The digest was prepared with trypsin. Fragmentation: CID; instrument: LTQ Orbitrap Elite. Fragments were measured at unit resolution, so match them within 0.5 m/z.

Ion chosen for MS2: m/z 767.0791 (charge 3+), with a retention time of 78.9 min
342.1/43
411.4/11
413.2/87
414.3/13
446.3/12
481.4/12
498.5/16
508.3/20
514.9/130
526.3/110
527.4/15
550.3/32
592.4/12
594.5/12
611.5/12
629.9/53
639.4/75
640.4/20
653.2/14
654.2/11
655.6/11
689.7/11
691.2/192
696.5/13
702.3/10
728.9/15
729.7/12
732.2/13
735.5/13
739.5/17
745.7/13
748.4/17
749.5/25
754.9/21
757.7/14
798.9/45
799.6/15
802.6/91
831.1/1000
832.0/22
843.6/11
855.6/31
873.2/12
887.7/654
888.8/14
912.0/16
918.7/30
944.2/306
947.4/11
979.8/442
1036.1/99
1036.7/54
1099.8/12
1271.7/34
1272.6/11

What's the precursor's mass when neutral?
It is 2298.215 Da, since (m/z − 1.00728) × 3 gives that value.

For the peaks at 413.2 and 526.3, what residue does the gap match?
The gap equals 113.1 and corresponds to leucine or isoleucine (L/I), which has a residue mass of 113.1.

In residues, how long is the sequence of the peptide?
It contains 21 residues.

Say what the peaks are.
y9++ = 514.9, y10++ +A = 550.3, y15++ = 831.1, y16++ +L = 887.7, y17++ +I = 944.2, y17+++ = 629.9, y18++ +A = 979.8, y19++ +I = 1036.1, y19+++ = 691.2, b3 +DII = 342.1, b4 +A = 413.2, b5 +I = 526.3, b6 +L = 639.4, b12 = 1271.7, b14++ +PE = 749.5, b17-H2O++ = 918.7, y14++ or y7 = 802.6, b4 13C = 414.3, b5 13C = 527.4, b6 13C = 640.4, b12 13C = 1272.6

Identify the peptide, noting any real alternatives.
* DIIAILGM(ox)DELAPEDKLTVAR, probability 95%

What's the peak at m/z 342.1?
m/z 342.1 is due to b3, that is, the first 3 residues (DII), charge 1+.